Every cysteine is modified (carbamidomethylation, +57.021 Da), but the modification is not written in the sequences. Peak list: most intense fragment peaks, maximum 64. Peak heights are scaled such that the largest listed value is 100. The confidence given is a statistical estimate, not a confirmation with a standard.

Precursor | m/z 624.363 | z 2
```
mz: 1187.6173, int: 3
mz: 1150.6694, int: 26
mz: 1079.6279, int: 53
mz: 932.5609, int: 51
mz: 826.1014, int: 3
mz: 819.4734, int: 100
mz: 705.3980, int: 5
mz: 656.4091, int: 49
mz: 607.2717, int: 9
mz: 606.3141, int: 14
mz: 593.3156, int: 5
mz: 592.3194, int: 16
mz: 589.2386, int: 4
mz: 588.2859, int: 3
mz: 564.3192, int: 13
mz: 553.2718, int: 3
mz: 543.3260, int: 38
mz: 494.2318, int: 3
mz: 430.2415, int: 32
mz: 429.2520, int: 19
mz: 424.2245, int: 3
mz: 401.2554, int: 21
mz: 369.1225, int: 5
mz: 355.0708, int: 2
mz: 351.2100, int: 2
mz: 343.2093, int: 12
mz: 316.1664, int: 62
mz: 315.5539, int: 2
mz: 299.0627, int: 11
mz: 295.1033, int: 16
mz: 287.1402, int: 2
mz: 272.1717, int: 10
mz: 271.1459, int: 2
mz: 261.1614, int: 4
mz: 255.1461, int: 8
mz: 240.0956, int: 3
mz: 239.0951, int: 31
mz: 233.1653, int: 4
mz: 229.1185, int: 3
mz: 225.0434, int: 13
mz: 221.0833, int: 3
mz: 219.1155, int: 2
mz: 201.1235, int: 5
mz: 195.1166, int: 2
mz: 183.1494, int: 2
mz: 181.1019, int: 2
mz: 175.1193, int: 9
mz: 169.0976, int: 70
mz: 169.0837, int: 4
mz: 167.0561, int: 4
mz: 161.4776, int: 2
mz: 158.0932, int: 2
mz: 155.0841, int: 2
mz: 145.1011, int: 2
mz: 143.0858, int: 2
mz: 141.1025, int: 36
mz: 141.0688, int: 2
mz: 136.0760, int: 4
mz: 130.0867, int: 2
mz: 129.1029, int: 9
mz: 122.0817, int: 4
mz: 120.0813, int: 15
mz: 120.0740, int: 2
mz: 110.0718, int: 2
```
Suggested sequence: PAFLYLLSAPR - secure, 99%
PTMs: none | Molecular formula: C61H94N14O14 | Calculated monoisotopic mass: 1246.7074 Da | Intensity explained: 79% | Protein match: Sharpin (SHARPIN, Q9H0F6) | Protein positions: 294-304 | Measured neutral mass: 1246.711 Da | Order not shown by the fragments: none
Assignments:
120.0813 → imm F
136.0760 → imm Y
141.1025 → a2
158.0932 → y1-17
169.0976 → b2
175.1193 → y1
201.1235 → int. LS
219.1155 → int. AF
233.1653 → int. FL-28
255.1461 → y2-17
261.1614 → int. FL
272.1717 → y2
316.1664 → b3
343.2093 → y3
401.2554 → a4
424.2245 → int. FLY
429.2520 → b4
430.2415 → y4
543.3260 → y5
564.3192 → a5
592.3194 → b5
656.4091 → y6
705.3980 → b6
819.4734 → y7
932.5609 → y8
1079.6279 → y9
1150.6694 → y10

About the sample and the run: The sample originates from Homo sapiens. Which fragmentation method? HCD.